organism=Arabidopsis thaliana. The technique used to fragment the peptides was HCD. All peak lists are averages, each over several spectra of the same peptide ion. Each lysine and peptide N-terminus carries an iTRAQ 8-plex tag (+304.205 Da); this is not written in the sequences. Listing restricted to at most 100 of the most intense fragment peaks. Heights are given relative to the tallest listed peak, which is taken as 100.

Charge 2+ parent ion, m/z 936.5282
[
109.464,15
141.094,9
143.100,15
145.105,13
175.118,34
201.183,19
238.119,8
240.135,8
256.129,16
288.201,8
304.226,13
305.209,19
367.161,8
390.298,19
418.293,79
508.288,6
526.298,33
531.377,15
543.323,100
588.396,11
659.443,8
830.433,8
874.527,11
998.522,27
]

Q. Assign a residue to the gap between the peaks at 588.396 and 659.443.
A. The peaks are 71.047 apart, matching alanine (A) with residue mass 71.037.

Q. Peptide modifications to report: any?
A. No, none.

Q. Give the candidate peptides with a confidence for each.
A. IIGATNPAASEPGTIR (99%)

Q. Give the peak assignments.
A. 175.118 is y1; 238.119 is int. PGT-H2O; 240.135 is int. PAA; 256.129 is int. PGT; 288.201 is y2; 305.209 is cleaved tag; 390.298 is a1; 418.293 is b1; 526.298 is y5-NH3; 531.377 is b2; 543.323 is y5; 588.396 is b3; 659.443 is b4; 830.433 is y8; 874.527 is b6; 998.522 is y10